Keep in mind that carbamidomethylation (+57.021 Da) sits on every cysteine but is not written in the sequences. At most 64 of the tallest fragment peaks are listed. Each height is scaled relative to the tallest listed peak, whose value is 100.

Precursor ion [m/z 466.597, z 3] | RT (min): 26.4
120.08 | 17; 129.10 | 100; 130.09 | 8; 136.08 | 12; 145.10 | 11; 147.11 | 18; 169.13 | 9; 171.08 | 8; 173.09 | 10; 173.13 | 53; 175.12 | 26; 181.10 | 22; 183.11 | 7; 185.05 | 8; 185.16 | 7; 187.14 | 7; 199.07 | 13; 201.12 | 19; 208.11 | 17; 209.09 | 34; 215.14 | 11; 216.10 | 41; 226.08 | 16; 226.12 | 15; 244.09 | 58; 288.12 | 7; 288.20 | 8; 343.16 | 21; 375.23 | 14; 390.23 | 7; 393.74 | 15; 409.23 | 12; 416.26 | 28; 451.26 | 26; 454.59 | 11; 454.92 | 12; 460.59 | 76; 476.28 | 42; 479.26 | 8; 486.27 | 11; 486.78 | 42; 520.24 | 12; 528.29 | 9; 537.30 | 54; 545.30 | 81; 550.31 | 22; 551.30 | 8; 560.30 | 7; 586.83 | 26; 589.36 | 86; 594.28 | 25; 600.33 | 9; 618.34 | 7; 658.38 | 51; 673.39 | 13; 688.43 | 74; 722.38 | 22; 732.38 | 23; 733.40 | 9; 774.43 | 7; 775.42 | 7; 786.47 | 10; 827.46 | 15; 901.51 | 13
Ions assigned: y1 at 175.12, y2 at 288.20, y3 at 416.26, y4 at 545.30, y5 at 658.38, y6 at 786.47, y6^2 at 393.74, y7 at 901.51, y7^2 at 451.26, y8^2 at 486.78, y9^2 at 537.30, y10^2 at 586.83, b2 at 226.12, b2-18 at 208.11, b2-17 at 209.09, b5-18 at 479.26, b6-18 at 594.28, b7-18 at 722.38, precursor-18^3 at 460.59, int TAD at 288.12
First choice: QPVTADKIEQLR
Confidence: very high
Calculated mass: 1396.7674 Da
Cleavages seen: 10 of 11
Organism: Caenorhabditis elegans
Measured neutral mass: 1396.769 Da

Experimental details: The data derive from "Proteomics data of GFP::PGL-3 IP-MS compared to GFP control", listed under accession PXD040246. Organism: Caenorhabditis elegans. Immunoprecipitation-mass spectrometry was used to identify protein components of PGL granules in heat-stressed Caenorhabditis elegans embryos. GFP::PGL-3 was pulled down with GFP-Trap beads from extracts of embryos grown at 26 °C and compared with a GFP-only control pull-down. Conditions of this sample: material: embryos; treatment: heat stress (26 °C); extract: GFP-Trap immunoprecipitation. Proteins were subjected to digestion with trypsin. Mass spectrometer Orbitrap Exploris 480, fragmentation HCD.